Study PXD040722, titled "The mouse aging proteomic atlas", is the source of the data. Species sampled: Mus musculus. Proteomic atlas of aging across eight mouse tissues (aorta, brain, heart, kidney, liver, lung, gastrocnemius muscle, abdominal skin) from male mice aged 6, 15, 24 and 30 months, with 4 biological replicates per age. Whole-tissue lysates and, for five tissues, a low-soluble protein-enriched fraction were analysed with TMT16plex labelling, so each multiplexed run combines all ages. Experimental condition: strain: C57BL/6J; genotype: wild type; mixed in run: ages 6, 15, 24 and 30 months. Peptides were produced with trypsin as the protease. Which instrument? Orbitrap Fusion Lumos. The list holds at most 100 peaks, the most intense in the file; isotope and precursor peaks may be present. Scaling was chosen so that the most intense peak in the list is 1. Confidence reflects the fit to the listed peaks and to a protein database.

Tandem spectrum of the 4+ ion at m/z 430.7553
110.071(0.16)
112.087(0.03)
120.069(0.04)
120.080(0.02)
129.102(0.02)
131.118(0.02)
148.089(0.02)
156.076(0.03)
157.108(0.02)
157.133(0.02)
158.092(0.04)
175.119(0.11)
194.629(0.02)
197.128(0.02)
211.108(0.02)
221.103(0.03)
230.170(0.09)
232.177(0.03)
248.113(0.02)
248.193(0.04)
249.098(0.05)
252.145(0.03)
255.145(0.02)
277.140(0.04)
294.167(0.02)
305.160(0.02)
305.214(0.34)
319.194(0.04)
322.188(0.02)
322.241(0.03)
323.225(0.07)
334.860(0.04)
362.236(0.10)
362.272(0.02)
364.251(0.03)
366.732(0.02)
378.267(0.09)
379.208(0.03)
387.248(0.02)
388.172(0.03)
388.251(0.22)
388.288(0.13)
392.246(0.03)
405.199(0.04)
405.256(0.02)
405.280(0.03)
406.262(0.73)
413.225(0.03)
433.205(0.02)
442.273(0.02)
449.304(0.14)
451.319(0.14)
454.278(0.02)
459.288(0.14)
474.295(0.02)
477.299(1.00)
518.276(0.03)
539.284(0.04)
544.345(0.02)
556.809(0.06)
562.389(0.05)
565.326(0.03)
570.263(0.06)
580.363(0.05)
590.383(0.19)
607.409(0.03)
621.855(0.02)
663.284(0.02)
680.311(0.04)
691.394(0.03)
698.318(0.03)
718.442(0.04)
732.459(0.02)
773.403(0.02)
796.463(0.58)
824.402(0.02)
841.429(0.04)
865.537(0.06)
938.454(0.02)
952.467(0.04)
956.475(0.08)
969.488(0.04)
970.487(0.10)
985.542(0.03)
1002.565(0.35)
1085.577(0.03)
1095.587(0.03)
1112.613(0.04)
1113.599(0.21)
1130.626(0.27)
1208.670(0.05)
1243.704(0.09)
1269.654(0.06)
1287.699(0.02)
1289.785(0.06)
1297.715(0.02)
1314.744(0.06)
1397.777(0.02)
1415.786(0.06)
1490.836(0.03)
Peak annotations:
451.319  y1
580.363  y2
1002.565  y5
334.860  y5 3+
1130.626  y6
1243.704  y7
1314.744  y8
406.262  b1
477.299  b2
590.383  b3
718.442  b4
691.394  y3-H2O
985.542  y5-NH3
1112.613  y6-H2O
1113.599  y6-NH3
556.809  y6-H2O 2+
1297.715  y8-NH3
459.288  b2-H2O
378.267  a1
449.304  a2
562.389  a3
294.167  int HR
379.208  int LQH
110.071  immonium H
112.087  immonium R-NH3
305.214  tag ion
First choice: [TMTpro]-TALQHREEK[TMTpro]
ID confidence: near certain, 98%
Modifications: a TMTpro tag on the N-terminus and a TMTpro tag on K9; Elemental formula: C62[13C]14H128N18[15N]4O22; Precursor mass error: -0.2 ppm; Matched intensity: 56%; Cleavages seen: 6 of 8; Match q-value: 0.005; Measured neutral mass: 1718.992 Da